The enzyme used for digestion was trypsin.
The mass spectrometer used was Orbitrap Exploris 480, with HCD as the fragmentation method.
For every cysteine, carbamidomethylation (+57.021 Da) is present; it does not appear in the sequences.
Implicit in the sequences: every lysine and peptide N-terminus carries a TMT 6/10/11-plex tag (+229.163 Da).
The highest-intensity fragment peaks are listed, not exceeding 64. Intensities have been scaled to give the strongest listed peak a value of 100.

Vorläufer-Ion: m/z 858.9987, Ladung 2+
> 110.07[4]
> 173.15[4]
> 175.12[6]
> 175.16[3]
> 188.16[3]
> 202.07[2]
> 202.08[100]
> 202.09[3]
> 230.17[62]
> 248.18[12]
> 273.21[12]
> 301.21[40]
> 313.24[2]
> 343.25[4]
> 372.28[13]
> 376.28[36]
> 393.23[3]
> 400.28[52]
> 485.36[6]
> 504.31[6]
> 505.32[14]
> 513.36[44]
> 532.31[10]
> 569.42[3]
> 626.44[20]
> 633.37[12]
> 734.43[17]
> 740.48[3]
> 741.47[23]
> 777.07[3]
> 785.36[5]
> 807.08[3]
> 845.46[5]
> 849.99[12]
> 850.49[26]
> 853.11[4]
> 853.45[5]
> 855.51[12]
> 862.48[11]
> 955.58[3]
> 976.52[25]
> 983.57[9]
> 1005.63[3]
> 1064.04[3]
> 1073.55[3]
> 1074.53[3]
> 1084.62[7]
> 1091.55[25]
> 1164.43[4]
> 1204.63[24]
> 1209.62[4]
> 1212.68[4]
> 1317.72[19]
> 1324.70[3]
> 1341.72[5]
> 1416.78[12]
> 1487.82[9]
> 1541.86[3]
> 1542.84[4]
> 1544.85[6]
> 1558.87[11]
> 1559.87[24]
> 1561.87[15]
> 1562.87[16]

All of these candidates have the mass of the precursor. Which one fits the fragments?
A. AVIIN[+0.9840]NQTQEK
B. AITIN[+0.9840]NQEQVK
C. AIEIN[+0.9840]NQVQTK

Answer A: AVIIN[+0.9840]NQTQEK.

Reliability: almost certain, 98%
Peak annotations: 230.17 [intact tag], 273.21 [a(1)], 301.21 [b(1)], 372.28 [a(2)], 376.28 [y(1)], 400.28 [b(2)], 485.36 [a(3)], 505.32 [y(2)], 513.36 [b(3)], 626.44 [b(4)], 633.37 [y(3)], 734.43 [y(4)], 741.47 [b(5)], 845.46 [y(5)-NH3], 849.99 [p-H2O(2+)], 850.49 [p-NH3(2+)], 855.51 [b(6)], 862.48 [y(5)], 955.58 [a(7)], 976.52 [y(6)], 983.57 [b(7)], 1073.55 [y(7)-H2O], 1074.53 [y(7)-NH3], 1084.62 [b(8)], 1091.55 [y(7)], 1204.63 [y(8)], 1212.68 [b(9)], 1317.72 [y(9)], 1324.70 [b(10)-NH3], 1341.72 [b(10)], 1416.78 [y(10)]